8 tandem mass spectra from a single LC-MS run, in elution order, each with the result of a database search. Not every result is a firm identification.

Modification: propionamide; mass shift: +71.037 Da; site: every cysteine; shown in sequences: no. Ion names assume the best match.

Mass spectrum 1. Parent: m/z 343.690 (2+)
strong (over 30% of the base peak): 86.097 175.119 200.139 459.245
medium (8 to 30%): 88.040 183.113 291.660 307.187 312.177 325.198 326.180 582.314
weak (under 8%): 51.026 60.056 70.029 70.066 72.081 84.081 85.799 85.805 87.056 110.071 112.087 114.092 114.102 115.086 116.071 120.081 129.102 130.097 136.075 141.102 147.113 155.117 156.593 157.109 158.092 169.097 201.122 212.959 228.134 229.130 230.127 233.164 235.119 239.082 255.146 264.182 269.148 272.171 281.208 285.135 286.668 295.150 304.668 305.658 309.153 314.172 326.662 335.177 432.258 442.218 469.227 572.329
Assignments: no assignments
Interpretation: not identified

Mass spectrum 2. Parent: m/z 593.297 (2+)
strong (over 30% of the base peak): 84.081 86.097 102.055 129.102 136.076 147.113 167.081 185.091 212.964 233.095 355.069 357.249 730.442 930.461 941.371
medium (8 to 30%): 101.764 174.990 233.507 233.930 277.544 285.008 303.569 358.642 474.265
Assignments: no assignments
Interpretation: no confident match

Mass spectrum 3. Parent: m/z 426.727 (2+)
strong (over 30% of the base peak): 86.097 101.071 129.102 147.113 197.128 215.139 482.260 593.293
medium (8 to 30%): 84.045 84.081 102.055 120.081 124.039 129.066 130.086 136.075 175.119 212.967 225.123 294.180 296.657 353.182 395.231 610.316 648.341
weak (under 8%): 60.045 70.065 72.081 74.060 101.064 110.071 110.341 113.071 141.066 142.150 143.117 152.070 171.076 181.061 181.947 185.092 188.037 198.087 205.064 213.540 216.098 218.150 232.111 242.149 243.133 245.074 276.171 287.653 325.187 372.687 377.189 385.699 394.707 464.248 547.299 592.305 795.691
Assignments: 60.045 is immonium S; 74.060 is immonium T; 84.045 is immonium E-H2O; 84.081 is immonium K-NH3; 86.097 is immonium L/I; 101.071 is immonium Q; 102.055 is a1; 120.081 is immonium F; 129.102 is y1-H2O; 130.086 is y1-NH3; 147.113 is y1; 198.087 is int QS-H2O; 215.139 is a2; 216.098 is int QS; 225.123 is b2-H2O; 242.149 is int LQ; 243.133 is b2; 276.171 is y2-H2O; 294.180 is y2; 296.657 is y5-H2O(2+); 353.182 is b3-H2O; 395.231 is y3; 464.248 is y4-H2O; 482.260 is y4; 592.305 is y5-H2O; 593.293 is y5-NH3; 610.316 is y5
Interpretation: ELQSTFK
Match confidence: probable, 90%

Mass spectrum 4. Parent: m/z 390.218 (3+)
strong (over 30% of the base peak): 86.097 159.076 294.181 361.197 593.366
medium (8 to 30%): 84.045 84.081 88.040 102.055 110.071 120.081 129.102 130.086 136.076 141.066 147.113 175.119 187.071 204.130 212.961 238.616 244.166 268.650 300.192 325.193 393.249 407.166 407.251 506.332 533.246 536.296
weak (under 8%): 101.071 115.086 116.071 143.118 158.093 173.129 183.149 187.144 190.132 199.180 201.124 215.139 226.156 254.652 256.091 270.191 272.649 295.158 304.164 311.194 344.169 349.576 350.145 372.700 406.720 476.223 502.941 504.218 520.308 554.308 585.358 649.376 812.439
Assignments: no assignments
Interpretation: no reliable match

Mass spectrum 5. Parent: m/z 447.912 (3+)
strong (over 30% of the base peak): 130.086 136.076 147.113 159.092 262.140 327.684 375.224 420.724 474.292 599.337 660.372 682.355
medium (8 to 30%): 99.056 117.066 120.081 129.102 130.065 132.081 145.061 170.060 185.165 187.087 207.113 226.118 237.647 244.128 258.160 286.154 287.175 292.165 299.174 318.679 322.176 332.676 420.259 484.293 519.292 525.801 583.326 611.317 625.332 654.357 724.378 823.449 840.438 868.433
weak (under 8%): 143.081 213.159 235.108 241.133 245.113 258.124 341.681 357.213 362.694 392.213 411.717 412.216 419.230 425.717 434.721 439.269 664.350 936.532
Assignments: no assignments
Interpretation: no reliable match

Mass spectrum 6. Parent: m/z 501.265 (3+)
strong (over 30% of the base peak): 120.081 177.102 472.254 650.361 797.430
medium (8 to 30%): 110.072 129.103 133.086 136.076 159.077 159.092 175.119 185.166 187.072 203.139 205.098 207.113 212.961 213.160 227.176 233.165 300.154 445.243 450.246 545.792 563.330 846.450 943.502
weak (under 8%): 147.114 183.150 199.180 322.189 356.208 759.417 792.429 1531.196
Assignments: no assignments
Interpretation: no confident match

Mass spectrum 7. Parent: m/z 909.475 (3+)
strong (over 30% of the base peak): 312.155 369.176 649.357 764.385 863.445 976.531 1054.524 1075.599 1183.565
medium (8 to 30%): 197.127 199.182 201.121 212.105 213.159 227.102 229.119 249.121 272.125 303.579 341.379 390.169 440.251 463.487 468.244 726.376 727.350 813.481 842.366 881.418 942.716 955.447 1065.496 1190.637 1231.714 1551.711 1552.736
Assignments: no assignments
Interpretation: unassigned

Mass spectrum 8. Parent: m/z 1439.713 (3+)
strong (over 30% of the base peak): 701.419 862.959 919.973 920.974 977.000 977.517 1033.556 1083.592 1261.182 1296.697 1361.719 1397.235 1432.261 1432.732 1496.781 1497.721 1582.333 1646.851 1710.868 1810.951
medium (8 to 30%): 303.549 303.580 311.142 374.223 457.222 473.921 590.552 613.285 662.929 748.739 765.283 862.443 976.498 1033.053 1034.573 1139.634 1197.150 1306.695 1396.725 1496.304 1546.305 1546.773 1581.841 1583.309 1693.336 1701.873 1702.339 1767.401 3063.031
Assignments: no assignments
Interpretation: not identified

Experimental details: The sample comes from Bos taurus. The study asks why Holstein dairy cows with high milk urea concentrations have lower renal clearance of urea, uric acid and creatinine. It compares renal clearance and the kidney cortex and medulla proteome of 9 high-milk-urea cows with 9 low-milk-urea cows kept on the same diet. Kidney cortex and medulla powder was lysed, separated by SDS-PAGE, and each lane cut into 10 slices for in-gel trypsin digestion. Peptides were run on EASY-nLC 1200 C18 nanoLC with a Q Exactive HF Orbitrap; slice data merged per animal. Recorded for this sample: strain: German Holstein; material: kidney cortex and medulla; medium: total mixed ration, 15% crude protein. Cleavage enzyme: trypsin. Mass spectrometer used: Q Exactive HF.